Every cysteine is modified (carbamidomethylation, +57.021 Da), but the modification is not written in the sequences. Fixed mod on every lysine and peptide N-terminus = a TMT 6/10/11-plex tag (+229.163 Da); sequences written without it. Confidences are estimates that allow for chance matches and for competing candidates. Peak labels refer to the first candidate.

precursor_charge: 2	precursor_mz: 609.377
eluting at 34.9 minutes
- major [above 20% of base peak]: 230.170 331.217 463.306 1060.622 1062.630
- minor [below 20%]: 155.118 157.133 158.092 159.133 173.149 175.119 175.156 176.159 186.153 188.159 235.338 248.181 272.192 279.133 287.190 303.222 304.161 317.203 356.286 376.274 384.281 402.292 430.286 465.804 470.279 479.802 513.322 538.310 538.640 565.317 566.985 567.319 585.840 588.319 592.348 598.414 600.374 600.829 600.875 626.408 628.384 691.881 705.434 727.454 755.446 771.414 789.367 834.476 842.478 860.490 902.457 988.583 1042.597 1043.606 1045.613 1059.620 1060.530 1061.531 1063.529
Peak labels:
376.274,y1
463.306,y2
592.348,y3
705.434,y4
317.203,b1
513.322,b3
626.408,b4
755.446,b5
842.478,b6
598.414,a4
727.454,a5
600.374,p-H2O++
230.170,intact tag
600.875,p-H2O++ 13C
Top hit: SVPLESK (prob. 0.95)
PTMs: only the fixed ones
Elemental formula: C49[13C]8H98N10[15N]2O16
Theoretical neutral mass: 1216.7433 Da
Intensity explained: 36%
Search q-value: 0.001
Measured neutral mass: 1216.739 Da

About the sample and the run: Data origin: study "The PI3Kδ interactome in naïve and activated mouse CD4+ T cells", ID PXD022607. The sample comes from Mus musculus. Experimental condition: material: CD4+ T cell blasts; extract: streptavidin affinity purification; mixed: p110δ-AviTag vs control pull-down, unstimulated vs TCR-stimulated. Cleaved with trypsin. Acquired on Q Exactive Plus with HCD.